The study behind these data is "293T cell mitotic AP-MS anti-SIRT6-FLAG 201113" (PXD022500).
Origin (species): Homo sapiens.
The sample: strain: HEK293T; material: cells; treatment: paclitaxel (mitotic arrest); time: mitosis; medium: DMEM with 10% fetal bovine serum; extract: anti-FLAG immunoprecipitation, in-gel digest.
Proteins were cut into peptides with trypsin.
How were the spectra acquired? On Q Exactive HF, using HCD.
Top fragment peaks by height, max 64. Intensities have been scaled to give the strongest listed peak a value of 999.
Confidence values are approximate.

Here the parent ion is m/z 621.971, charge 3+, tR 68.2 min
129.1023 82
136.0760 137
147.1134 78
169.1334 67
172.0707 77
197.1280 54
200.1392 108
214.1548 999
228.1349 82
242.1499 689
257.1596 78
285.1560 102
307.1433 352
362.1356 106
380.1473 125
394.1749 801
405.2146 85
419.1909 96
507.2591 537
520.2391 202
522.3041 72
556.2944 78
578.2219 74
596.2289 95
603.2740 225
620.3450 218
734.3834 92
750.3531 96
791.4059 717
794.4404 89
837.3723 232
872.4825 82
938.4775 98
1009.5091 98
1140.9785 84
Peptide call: [Carbamidomethyl]-ALYDTFSAFGNILSC[Carbamidomethyl]K
Confidence: 75%
Other possibilities: something unlisted - 25%
Neutral mass: 1862.891 Da
Identified fragments: [(147.1134, "y1"), (307.1433, "y2"), (394.1749, "y3"), (507.2591, "y4"), (620.3450, "y5"), (734.3834, "y6"), (791.4059, "y7"), (938.4775, "y8"), (1009.5091, "y9"), (242.1499, "b2"), (405.2146, "b3"), (520.2391, "b4"), (129.1023, "y1-H2O"), (603.2740, "b5-H2O"), (750.3531, "b6-H2O"), (837.3723, "b7-H2O"), (214.1548, "a2"), (172.0707, "internal GN"), (200.1392, "internal NI-CO"), (228.1349, "internal NI"), (285.1560, "internal GNI"), (362.1356, "internal YDT-H2O"), (380.1473, "internal YDT"), (136.0760, "Imm-Y")]